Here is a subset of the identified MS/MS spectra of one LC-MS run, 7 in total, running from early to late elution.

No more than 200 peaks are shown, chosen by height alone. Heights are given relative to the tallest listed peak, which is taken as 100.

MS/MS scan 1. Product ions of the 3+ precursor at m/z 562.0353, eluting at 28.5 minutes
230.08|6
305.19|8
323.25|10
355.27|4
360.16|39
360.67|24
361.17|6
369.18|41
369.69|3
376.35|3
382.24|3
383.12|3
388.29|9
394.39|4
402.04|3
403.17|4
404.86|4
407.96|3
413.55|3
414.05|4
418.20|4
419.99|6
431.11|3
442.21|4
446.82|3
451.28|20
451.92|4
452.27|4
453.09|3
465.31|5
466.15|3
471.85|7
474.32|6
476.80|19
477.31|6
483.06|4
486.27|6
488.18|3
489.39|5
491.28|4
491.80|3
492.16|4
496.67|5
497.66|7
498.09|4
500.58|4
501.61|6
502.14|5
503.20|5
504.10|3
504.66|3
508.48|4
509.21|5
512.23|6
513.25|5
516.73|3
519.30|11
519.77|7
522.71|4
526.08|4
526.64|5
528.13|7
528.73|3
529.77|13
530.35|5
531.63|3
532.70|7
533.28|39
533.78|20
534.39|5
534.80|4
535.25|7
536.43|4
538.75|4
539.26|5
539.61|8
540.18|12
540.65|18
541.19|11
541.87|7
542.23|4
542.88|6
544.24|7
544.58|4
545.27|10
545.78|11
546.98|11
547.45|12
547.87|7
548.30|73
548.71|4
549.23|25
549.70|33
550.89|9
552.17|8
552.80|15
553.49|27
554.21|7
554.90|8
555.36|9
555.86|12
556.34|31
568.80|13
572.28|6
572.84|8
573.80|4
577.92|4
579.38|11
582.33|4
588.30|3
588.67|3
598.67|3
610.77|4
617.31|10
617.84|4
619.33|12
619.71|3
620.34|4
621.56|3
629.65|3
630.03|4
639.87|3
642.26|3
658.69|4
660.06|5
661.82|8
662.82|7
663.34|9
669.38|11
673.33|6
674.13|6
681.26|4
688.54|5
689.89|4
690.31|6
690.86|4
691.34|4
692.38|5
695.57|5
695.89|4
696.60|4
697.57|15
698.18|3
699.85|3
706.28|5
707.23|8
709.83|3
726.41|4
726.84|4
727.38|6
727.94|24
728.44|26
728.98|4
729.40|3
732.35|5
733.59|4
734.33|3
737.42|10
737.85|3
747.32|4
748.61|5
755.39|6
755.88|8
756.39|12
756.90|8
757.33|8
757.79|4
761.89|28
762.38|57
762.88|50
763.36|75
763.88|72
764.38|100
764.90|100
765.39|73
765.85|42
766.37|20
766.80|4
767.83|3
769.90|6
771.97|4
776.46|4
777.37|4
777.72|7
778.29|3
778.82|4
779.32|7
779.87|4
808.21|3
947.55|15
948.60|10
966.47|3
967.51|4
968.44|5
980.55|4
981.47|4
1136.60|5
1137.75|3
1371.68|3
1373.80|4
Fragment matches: 451.28 = y1 +K(+304.21), 548.30 = y2 +P, 619.33 = y3 +A, 947.55 = y6 +TNL, 737.42 = b1 +(+304.21)-K(+304.21), 369.18 = b1++, 476.80 = b3++ +TN, 533.28 = b4++ +L, 568.80 = b5++ +A, 617.31 = b6++ +P, 556.34 = prec-H2O+++, 948.60 = y6 iso1
Best match: (+304.21)-K(+304.21)TNLAPK(+304.21)
P(correct): 0.90
Could also be: none in contention
Elemental formula: C58[13C]21H137N13[15N]6O19
Share of listed intensity explained: 14%
Backbone bonds with an ion: 5 of 6
Protein match: Replication termination factor 2 (RTF2, Q9BY42)
Observed mass: 1683.084 Da

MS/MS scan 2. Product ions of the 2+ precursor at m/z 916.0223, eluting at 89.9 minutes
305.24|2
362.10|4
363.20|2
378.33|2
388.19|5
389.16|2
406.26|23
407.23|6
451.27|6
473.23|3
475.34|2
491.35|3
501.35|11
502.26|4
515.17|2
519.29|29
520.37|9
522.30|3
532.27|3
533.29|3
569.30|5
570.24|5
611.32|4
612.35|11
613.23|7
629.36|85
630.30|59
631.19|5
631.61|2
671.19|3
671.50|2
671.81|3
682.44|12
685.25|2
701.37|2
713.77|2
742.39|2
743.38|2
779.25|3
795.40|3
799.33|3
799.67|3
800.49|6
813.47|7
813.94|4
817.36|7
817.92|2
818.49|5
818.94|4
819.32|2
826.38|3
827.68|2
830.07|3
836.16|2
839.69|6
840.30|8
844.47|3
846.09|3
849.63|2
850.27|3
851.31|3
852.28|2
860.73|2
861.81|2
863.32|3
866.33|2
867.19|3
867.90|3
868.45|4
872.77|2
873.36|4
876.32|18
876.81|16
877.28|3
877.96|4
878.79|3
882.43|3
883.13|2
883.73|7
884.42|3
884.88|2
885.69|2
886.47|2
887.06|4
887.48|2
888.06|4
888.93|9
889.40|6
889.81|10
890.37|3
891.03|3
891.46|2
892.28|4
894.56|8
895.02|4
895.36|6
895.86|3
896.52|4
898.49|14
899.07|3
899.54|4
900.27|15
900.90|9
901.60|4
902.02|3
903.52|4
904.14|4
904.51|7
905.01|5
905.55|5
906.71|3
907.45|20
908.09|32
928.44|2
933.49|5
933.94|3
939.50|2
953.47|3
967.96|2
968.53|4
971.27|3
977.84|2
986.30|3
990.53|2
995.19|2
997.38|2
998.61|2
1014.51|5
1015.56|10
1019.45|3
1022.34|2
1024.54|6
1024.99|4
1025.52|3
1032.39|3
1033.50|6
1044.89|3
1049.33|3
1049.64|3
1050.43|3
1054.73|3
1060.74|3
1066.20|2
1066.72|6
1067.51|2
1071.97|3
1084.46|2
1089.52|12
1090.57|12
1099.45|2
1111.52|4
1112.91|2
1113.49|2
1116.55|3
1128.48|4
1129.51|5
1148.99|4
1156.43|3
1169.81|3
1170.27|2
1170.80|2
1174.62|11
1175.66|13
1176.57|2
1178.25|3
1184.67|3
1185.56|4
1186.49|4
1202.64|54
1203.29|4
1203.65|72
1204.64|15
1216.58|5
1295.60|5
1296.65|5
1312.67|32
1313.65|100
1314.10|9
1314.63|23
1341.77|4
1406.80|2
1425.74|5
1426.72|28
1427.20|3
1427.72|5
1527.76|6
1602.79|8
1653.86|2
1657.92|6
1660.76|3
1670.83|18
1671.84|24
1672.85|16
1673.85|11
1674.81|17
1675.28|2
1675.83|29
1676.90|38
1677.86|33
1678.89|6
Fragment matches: 532.27 = y4, 629.36 = y5 +P, 742.39 = y6 +I, 1312.67 = y12, 1425.74 = y13 +L, 406.26 = b1 +(+304.21)-T, 519.29 = b2 +L, 817.36 = b5 +PSN, 904.51 = b6 +S, 1089.52 = b8 +QG, 1202.64 = b9 +I, 611.32 = y5-H2O, 612.35 = y5-NH3, 501.35 = b2-H2O, 800.49 = b5-NH3, 886.47 = b6-H2O, 887.48 = b6-NH3, 1015.56 = b7-NH3, 1184.67 = b9-H2O, 378.33 = a1, 491.35 = a2, 1174.62 = a9, 407.23 = b1 iso1, 502.26 = b2-H2O iso1, 520.37 = b2 iso1
Best match: (+304.21)-TLPSNSQGIPPFLR
P(correct): 0.99
Could also be: none in contention
Elemental formula: C77[13C]7H136N20[15N]2O23
Share of listed intensity explained: 23%
Backbone bonds with an ion: 7 of 13
Protein match: Proto-oncogene c-Rel (REL, Q04864)
Observed mass: 1830.030 Da

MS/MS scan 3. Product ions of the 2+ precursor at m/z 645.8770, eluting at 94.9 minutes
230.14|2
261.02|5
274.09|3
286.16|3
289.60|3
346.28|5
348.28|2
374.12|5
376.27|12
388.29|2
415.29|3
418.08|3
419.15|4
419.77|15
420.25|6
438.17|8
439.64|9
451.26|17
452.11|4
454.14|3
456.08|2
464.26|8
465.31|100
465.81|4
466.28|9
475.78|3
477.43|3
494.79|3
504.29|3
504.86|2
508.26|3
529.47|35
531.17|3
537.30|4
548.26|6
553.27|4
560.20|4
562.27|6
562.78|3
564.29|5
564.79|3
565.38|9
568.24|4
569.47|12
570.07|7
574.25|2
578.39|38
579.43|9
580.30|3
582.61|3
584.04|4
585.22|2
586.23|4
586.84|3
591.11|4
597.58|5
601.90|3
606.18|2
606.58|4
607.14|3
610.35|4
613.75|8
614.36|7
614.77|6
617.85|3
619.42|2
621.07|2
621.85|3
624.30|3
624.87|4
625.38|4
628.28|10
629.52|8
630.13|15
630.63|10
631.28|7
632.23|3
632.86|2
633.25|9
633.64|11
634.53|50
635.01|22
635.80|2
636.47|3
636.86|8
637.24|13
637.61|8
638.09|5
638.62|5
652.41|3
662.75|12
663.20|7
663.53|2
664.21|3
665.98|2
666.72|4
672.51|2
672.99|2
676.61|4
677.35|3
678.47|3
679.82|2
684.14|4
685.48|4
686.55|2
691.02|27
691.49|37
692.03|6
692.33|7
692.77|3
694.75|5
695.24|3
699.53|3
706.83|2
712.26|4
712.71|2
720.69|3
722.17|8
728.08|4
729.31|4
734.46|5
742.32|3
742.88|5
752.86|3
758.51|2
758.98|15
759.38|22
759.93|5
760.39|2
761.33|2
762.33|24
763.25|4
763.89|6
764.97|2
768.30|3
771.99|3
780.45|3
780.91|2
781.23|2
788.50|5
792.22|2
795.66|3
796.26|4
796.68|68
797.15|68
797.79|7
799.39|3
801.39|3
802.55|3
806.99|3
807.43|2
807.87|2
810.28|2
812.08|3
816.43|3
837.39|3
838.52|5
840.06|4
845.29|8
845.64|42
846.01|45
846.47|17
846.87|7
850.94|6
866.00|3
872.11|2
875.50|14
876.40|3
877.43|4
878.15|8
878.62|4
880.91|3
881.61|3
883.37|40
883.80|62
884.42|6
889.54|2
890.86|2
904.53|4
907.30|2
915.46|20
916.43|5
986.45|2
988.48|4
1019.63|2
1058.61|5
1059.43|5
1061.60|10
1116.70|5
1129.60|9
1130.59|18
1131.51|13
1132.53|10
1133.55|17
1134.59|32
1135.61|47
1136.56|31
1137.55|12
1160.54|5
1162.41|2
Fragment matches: 529.47 = y5, 915.46 = y8 +WAE, 376.27 = b1 +(+304.21)-A, 562.27 = b2 +W, 633.25 = b3 +A, 762.33 = b4 +E, 875.50 = b5 +L, 988.48 = b6 +L, 1116.70 = b8 +AG, 636.86 = prec-H2O++, 763.25 = b4 iso1, 876.40 = b5 iso1, 916.43 = y8 iso1
Best match: (+304.21)-AWAELLAGR
P(correct): 0.90
Could also be: none in contention
Elemental formula: C53[13C]7H96N14[15N]2O15
Share of listed intensity explained: 9%
Backbone bonds with an ion: 7 of 8
Protein match: Fanconi anemia group A protein (FANCA, O15360)
Observed mass: 1289.739 Da

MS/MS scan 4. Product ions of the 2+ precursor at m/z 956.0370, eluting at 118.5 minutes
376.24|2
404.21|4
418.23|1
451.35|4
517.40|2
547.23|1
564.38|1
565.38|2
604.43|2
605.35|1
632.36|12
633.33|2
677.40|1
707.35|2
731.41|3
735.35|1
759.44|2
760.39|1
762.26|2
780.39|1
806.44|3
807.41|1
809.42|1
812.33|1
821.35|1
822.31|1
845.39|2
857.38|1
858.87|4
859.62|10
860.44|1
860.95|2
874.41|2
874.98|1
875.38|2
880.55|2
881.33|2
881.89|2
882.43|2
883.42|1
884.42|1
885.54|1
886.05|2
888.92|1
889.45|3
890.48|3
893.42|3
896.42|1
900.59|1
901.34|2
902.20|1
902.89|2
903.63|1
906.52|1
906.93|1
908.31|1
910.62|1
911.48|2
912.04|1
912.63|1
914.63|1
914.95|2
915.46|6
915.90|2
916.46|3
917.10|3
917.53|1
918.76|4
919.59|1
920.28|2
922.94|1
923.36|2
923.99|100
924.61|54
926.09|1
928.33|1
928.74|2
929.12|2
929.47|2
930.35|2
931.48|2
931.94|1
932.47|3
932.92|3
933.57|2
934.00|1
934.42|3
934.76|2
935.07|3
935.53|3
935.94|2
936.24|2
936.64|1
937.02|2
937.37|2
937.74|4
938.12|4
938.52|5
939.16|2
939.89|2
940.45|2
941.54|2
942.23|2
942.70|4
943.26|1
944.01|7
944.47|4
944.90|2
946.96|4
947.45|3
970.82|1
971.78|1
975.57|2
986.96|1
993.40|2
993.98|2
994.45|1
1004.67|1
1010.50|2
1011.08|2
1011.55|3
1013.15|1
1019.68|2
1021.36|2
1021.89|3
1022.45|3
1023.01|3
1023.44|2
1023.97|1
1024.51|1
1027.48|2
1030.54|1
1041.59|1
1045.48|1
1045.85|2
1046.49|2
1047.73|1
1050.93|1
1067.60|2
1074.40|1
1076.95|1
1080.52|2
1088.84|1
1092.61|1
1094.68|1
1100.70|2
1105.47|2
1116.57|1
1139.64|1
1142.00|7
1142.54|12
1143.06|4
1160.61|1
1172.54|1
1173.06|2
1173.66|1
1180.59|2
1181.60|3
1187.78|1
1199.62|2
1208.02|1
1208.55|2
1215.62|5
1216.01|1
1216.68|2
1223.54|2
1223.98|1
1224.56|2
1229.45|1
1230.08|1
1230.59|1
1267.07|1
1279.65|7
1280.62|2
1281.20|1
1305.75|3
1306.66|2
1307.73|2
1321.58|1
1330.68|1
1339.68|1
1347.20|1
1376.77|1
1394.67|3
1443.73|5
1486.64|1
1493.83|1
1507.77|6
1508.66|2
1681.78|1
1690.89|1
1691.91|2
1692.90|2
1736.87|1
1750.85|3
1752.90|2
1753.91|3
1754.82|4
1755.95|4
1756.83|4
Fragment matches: 806.44 = y7, 1279.65 = y11, 1394.67 = y12 +D, 404.21 = b1 +(+304.21)-V, 517.40 = b2 +L, 632.36 = b3 +D, 845.39 = b5 +VN, 940.45 = b6-H2O, 633.33 = b3 iso1, 807.41 = y7 iso1, 1280.62 = y11 iso1
Best match: (+304.21)-VLDVNLM(+15.99)GTFNVIR
P(correct): 0.90
Could also be: none in contention
Elemental formula: C79[13C]7H144N20[15N]2O24S
Share of listed intensity explained: 7%
Backbone bonds with an ion: 5 of 13
Protein match: 3-hydroxyacyl-CoA dehydrogenase type-2 (HSD17B10, Q99714)
Observed mass: 1910.059 Da

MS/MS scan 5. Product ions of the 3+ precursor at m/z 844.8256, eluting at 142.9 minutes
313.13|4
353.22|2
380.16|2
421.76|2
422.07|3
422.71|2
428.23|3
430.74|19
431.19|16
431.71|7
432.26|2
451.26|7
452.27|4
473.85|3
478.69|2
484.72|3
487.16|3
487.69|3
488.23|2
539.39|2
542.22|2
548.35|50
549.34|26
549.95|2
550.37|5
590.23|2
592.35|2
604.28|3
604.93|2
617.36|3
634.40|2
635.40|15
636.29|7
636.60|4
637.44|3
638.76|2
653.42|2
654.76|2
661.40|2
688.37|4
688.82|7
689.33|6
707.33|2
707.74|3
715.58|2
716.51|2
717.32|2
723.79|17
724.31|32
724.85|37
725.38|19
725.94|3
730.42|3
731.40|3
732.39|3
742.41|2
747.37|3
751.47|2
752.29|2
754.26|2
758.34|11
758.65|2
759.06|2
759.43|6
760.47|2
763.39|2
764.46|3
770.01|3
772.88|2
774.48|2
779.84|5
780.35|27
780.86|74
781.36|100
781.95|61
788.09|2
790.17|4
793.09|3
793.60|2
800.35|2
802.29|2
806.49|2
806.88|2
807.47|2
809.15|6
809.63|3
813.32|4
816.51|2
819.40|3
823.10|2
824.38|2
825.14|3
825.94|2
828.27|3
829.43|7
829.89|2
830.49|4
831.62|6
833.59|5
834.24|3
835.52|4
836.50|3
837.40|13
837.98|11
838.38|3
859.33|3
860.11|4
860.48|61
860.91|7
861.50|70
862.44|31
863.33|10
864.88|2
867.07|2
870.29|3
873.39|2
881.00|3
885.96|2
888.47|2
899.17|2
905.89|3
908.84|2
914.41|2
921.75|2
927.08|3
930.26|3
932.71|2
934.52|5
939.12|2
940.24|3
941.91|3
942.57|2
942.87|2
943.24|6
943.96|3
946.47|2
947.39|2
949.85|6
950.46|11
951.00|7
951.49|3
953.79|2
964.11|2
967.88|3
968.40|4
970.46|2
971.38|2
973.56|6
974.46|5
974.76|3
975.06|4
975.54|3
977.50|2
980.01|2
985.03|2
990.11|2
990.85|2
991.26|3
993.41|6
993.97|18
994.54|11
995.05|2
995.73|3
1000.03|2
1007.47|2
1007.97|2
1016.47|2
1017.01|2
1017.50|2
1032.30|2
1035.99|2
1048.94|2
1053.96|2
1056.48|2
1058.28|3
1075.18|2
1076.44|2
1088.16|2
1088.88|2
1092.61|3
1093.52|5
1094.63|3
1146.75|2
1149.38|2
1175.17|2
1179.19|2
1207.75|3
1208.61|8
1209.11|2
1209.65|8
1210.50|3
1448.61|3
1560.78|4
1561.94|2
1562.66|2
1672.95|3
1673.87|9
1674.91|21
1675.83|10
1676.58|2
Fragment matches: 451.26 = y1 +K(+304.21), 548.35 = y2 +P, 635.40 = y3 +S, 763.39 = y5 +GA, 860.48 = y6 +P, 430.74 = y6++, 973.56 = y7 +L, 993.97 = y17++, 731.40 = b4, 1092.61 = b7 +LTF, 1207.75 = b8 +D, 724.31 = b11++ +PAA, 780.86 = b12++ +L, 1672.95 = b13 +L, 837.40 = b13++, 636.29 = y3 iso1
Best match: (+304.21)-LQANLTFDPAALLPGASPK(+304.21)
P(correct): 0.99
Could also be: none in contention
Elemental formula: C104[13C]14H192N24[15N]4O32
Share of listed intensity explained: 24%
Backbone bonds with an ion: 11 of 18
Protein match: CapZ-interacting protein (RCSD1, Q6JBY9)
Observed mass: 2531.455 Da

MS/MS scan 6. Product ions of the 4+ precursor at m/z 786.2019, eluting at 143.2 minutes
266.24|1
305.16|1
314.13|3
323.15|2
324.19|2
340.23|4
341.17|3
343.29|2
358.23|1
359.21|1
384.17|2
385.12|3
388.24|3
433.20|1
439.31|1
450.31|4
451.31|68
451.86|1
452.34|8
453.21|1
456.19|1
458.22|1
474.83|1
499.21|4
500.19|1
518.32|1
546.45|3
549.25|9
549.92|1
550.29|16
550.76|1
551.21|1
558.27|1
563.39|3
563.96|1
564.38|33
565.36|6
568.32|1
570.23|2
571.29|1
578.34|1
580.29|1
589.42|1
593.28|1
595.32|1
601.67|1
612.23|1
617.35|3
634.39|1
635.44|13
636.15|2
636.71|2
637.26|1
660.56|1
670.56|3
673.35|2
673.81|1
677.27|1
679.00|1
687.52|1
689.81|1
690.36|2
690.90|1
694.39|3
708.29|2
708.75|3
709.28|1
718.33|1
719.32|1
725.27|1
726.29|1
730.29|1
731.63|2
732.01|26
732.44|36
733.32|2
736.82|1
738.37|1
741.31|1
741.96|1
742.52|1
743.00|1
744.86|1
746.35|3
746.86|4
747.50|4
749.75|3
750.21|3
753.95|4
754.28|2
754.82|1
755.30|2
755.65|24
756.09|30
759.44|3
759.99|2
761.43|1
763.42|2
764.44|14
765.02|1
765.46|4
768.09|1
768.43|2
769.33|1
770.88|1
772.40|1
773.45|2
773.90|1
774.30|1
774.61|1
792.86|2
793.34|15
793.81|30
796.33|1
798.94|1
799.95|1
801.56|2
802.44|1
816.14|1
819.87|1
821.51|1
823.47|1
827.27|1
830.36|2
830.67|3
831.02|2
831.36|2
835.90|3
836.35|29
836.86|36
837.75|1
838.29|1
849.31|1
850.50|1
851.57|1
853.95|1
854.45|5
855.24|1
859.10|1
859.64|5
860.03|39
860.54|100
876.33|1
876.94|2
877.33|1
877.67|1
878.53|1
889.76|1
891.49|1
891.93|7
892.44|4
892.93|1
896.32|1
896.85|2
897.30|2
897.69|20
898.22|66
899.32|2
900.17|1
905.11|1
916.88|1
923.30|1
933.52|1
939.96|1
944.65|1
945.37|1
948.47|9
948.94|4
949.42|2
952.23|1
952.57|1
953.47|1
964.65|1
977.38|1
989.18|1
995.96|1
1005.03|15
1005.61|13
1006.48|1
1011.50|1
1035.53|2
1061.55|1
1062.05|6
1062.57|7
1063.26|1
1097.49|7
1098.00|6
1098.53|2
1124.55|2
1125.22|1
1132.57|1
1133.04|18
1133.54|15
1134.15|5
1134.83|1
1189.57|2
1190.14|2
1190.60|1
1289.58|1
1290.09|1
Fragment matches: 451.31 = y1 +K(+304.21), 564.38 = y2 +L, 635.44 = y3 +A, 764.44 = y4 +E, 732.44 = y18+++, 891.93 = b15++, 1005.03 = b17++ +LL, 1062.05 = b18++ +N, 1133.04 = b20++ +AA, 860.54 = y5-NH3, 565.36 = y2 iso1
Best match: (+304.21)-LVAVGGFSPNVNHGELLNAAIEALK(+304.21)
P(correct): 0.99
Could also be: none in contention
Elemental formula: C130[13C]14H235N33[15N]4O40
Share of listed intensity explained: 32%
Backbone bonds with an ion: 9 of 24
Protein match: CDKN2A-interacting protein (CDKN2AIP, Q9NXV6)
Observed mass: 3140.778 Da

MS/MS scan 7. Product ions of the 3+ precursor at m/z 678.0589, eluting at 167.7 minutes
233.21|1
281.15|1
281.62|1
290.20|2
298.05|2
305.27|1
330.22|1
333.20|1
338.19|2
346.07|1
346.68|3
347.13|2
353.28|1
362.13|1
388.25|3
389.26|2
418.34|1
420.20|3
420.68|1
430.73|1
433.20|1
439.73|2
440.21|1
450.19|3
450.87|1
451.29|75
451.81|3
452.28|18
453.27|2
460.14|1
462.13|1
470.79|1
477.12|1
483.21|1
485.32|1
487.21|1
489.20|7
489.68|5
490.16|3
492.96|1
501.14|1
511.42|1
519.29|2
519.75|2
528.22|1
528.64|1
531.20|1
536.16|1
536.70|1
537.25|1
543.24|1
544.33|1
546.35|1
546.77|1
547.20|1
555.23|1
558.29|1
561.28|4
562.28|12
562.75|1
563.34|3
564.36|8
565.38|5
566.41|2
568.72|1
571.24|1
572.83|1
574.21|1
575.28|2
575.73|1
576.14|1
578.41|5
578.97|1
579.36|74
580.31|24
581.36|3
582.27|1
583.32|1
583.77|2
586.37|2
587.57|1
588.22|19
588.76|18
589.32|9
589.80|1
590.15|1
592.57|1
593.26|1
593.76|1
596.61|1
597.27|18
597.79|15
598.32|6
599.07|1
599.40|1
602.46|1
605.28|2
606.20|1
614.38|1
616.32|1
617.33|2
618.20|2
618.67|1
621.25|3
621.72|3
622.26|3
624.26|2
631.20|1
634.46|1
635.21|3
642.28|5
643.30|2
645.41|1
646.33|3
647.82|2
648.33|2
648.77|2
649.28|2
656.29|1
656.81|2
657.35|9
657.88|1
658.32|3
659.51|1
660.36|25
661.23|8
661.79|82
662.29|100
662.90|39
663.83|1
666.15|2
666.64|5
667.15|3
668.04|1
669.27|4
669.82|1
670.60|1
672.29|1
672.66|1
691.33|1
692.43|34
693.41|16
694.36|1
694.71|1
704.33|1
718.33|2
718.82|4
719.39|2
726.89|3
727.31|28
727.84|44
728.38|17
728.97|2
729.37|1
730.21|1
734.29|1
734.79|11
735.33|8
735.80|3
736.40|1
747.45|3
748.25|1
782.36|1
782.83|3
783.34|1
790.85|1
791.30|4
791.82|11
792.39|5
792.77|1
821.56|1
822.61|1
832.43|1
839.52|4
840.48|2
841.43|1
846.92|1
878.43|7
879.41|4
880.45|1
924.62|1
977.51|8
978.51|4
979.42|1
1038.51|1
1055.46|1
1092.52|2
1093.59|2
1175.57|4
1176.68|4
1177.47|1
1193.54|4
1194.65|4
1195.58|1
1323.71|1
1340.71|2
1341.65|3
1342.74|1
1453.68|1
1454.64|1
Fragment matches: 451.29 = y1 +K(+304.21), 579.36 = y2 +Q, 692.43 = y3 +L, 839.52 = y4 +F, 646.33 = b3 +(+304.21)-LLD, 747.45 = b4 +T, 878.43 = b5 +M, 977.51 = b6 +V, 1193.54 = b8 +DT, 597.27 = b8++, 1340.71 = b9 +F, 727.84 = b10++ +L, 791.82 = b11++ +Q, 562.28 = y2-NH3, 1175.57 = b8-H2O, 588.22 = b8-H2O++, 662.29 = b9-H2O++, 580.31 = y2 iso1, 693.41 = y3 iso1, 748.25 = b4 iso1, 840.48 = y4 iso1, 879.41 = b5 iso1, 978.51 = b6 iso1, 1194.65 = b8 iso1
Best match: (+304.21)-LLDTMVDTFLQK(+304.21)
P(correct): 0.99
Could also be: none in contention
Elemental formula: C80[13C]14H156N16[15N]4O26S
Share of listed intensity explained: 46%
Backbone bonds with an ion: 8 of 11
Protein match: Polyamine-modulated factor 1 (PMF1, Q6P1K2)
Observed mass: 2031.155 Da

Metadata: The sample was prepared from Homo sapiens. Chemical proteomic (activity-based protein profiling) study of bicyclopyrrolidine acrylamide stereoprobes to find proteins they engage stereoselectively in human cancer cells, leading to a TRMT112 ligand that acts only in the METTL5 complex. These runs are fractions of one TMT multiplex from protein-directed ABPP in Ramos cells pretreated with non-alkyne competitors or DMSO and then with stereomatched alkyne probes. Experimental condition: strain: Ramos; material: cells; extract: streptavidin enrichment of probe-labelled proteins (protein-directed ABPP); method: TMT multiplex, MS3, Orbitrap; multiplexed conditions: DMSO or competitors FWG-1A, FWG-1B, FWG-2A, FWG-2B (50 µM, 3 h) followed by alkyne probes FWG-3A, FWG-3B, FWG-4A, FWG-4B (10 µM, 1 h); fraction: 10. Cleaved with trypsin. Dissociation method: CID. Fragment m/z values are accurate only to about 0.5.